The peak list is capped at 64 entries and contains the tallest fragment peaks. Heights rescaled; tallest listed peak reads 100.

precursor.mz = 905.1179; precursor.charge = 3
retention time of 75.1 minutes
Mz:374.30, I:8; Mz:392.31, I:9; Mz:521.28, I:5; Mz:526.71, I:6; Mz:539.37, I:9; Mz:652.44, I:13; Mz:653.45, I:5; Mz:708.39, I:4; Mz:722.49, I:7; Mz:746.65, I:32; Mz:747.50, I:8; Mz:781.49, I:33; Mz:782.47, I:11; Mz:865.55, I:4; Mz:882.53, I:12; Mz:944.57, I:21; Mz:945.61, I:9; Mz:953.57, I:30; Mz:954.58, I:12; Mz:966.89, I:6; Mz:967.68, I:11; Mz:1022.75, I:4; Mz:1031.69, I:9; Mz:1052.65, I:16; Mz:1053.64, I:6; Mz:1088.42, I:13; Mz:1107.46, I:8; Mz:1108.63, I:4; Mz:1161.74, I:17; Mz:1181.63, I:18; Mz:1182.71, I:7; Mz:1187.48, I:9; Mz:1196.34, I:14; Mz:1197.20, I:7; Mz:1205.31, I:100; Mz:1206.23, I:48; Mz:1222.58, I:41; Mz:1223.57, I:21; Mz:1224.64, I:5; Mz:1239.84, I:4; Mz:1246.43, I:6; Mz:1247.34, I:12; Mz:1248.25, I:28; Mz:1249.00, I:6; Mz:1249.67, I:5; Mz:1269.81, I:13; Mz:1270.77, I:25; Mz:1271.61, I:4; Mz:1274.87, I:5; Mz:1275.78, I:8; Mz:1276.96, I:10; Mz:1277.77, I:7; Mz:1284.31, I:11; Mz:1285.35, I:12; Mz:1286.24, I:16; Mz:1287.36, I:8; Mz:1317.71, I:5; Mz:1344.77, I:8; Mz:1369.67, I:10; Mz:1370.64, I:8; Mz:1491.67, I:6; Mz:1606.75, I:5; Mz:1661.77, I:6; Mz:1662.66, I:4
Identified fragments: b1+ (392.31), b2-H2O+ (521.28), b2+ (539.37), b3+ (652.44), b3+ 13C (653.45), y3+ (722.49), y9++ (746.65), b4+ (781.49), b4+ 13C (782.47), y4-NH3+ (865.55), y4+ (882.53), b5+ (944.57), b5+ 13C (945.61), y5+ (953.57), y5+ 13C (954.58), y12++ (966.89), y13++ (1031.69), y6+ (1052.65), y6+ 13C (1053.64), y14++ (1088.42), y15++ (1161.74), y7+ (1181.63), y7+ 13C (1182.71), b7+ (1222.58), b7+ 13C (1223.57), y8+ (1344.77), b8+ (1369.67), b8+ 13C (1370.64), y9+ (1491.67), y10+ (1606.75), b10+ (1661.77), b10+ 13C (1662.66)
Candidates, best first:
1. (itraq8)-SFLEYYDFYEVAC(cam)K(itraq8)DR (prob. 99%)
PTMs: an iTRAQ 8-plex tag on the N-terminus, carbamidomethylation on C13 and an iTRAQ 8-plex tag on K14
Molecular formula: C111[13C]14H181N27[15N]2O36S
Bonds covered: 13 of 15
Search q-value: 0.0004
Protein: Ubiquitin-conjugating enzyme E2 Z (Ube2z, Q3B7D1)
Position in protein: 276-291
Measured neutral mass: 2712.332 Da
Order not shown by the fragments: K14-R16

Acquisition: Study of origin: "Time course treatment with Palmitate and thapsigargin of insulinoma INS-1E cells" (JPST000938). Origin (species): Rattus rattus. Sample conditions: material: INS-1E insulinoma cells; strain: INS-1E. Protease used: trypsin. Note that the data were acquired on LTQ Orbitrap Velos with CID fragmentation. Fragment m/z values are accurate only to about 0.5.